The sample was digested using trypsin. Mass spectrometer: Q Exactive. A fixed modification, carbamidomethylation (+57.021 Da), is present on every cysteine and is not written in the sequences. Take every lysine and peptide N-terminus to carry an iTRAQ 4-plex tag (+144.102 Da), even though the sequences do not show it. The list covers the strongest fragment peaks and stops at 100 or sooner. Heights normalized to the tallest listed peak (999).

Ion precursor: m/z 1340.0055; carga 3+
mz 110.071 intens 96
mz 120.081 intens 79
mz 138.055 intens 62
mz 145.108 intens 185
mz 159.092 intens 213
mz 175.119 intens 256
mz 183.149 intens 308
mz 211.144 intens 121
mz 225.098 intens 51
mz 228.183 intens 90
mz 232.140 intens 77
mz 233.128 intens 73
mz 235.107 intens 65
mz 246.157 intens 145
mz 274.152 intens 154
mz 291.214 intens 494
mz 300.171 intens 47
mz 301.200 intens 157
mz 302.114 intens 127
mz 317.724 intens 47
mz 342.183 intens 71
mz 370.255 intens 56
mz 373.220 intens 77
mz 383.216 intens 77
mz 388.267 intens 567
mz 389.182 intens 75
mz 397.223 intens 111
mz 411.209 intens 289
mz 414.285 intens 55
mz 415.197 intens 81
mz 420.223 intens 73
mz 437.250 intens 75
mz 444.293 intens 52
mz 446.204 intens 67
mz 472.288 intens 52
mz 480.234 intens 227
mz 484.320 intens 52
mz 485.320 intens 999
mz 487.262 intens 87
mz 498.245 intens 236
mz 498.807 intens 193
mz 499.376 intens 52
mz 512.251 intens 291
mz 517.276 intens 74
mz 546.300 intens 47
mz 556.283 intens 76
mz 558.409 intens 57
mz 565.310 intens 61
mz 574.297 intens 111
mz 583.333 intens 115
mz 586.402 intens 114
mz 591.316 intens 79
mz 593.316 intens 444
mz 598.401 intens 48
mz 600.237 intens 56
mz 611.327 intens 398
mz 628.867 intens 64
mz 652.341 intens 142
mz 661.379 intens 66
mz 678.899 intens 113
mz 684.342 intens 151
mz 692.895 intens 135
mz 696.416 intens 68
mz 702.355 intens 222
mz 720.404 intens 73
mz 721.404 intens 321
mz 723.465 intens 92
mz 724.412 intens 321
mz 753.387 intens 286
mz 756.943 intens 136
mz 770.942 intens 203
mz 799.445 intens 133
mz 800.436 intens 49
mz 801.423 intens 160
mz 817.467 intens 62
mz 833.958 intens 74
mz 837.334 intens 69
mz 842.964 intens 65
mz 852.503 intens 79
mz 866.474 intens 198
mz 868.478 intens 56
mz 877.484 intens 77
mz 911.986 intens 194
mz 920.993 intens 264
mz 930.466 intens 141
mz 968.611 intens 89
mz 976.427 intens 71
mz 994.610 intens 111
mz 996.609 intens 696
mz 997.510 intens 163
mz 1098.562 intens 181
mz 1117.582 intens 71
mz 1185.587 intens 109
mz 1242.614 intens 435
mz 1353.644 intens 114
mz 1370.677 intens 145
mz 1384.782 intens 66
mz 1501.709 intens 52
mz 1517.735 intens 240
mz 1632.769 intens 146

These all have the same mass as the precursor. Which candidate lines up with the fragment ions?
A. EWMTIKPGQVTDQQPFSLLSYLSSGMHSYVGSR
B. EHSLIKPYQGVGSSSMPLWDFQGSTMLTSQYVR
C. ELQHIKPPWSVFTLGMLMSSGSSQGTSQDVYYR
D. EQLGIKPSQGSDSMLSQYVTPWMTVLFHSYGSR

EHSLIKPYQGVGSSSMPLWDFQGSTMLTSQYVR, choice B.

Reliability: near certain, 99%
Fragment assignments: 110.071 imm(H); 120.081 imm(F); 145.108 whole tag; 159.092 imm(W); 175.119 y1; 183.149 int(PL-CO); 211.144 int(PL); 225.098 int(HS); 246.157 a1; 274.152 b1; 300.171 int(LW); 302.114 int(WD); 342.183 int(MPL); 370.255 int(KP); 383.216 a2; 389.182 int(PYQ); 397.223 int(PLW); 411.209 b2; 415.197 int(LWD); 420.223 y3-NH3; 437.250 y3; 446.204 int(PYQG); 480.234 b3-H2O; 498.245 b3; 498.807 b6^2; 499.376 int(LIK); 512.251 int(PLWD); 565.310 y4; 583.333 a4; 586.402 int(SLIK); 593.316 b4-H2O; 611.327 b4; 628.867 b8^2; 652.341 y5; 661.379 int(KPYQ); 692.895 b9^2; 696.416 a5; 721.404 b10^2; 724.412 b5; 753.387 y6; 770.942 b11^2; 799.445 b12^2; 833.958 b13-H2O^2; 842.964 b13^2; 866.474 y7; 877.484 b14-H2O^2; 920.993 b15-H2O^2; 968.611 a6; 996.609 b6; 997.510 y8; 1098.562 y9; 1185.587 y10; 1242.614 y11; 1353.644 y12-NH3; 1370.677 y12; 1384.782 b9; 1517.735 y13; 1632.769 y14